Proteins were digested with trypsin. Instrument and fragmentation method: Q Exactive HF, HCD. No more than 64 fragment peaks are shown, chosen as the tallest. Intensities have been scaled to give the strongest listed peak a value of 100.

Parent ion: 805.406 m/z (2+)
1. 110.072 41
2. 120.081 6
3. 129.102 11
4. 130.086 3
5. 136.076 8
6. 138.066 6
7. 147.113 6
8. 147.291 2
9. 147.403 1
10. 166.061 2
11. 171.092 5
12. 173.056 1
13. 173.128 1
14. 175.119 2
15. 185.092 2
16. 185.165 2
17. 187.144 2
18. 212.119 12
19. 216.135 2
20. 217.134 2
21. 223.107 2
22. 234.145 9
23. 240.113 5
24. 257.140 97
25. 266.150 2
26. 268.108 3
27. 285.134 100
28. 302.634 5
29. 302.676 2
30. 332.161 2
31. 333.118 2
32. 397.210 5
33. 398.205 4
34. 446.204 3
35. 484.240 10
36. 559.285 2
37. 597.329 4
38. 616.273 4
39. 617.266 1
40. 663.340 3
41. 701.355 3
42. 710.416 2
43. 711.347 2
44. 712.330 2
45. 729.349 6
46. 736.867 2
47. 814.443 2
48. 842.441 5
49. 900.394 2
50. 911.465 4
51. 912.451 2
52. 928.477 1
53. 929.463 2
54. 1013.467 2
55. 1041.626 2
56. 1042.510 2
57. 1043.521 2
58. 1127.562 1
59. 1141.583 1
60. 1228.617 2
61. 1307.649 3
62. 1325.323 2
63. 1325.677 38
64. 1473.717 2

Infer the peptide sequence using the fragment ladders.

At charge 2+, a precursor m/z of 805.406 gives a neutral mass of 1608.797 Da.

The y-ion series, read from the C-terminus, with a start of 19.018 (water plus a proton):
y1 147.113: +128.095 = K
y2 234.145: +87.032 = S
y3 397.210: +163.065 = Y
y4 484.240: +87.030 = S
y5 597.329: +113.089 = L/I
y6 710.416: +113.087 = L/I
y ion 928.477: +218.061 = a gap, perhaps A + M(+15.99), or M + S
y ion 1042.510: +114.033 = N
y ion 1141.583: +99.073 = V
y ion 1228.617: +87.034 = S
y ion 1325.677: +97.060 = P
How far from the last y ion to MH+? 284.13 = a gap, perhaps F + H

b series (read from the N-terminus; start 1.007, a proton):
b2 285.134: +284.127 = a gap, perhaps F + H
b ion 900.394: +615.260 = a gap that this step does not resolve
b ion 1013.467: +113.073 = L/I

Together the steps give [gap 284.127]PSVN[gap 218.061]LLSYSK, with each open stretch written as its mass. Each L may be isoleucine.

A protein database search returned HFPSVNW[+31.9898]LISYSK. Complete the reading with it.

HF weighs 284.127, for the gap of 284.127.
W[+31.9898] weighs 218.069, for the gap of 218.061.
Its calculated mass is 1608.794 Da, and the precursor gives 1608.797.

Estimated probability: 90%
Annotation: 110.07 H immonium; 120.08 F immonium; 129.10 y1-H2O; 130.09 y1-NH3; 136.08 Y immonium; 147.11 y1; 185.09 int. PS; 216.14 y2-H2O; 234.15 y2; 257.14 a2; 285.13 b2; 332.16 int. W[+31.9898]L; 333.12 int. NW[+31.9898]; 397.21 y3; 398.21 int. PSVN; 446.20 int. NW[+31.9898]L; 484.24 y4; 559.29 int. NW[+31.9898]LI; 597.33 y5; 616.27 int. PSVNW[+31.9898]; 663.34 y11^2; 710.42 y6; 736.87 y12^2; 900.39 b7; 911.47 y7-NH3; 928.48 y7; 1013.47 b8; 1042.51 y8; 1043.52 y8 isotope; 1141.58 y9; 1228.62 y10; 1307.65 y11-H2O; 1325.68 y11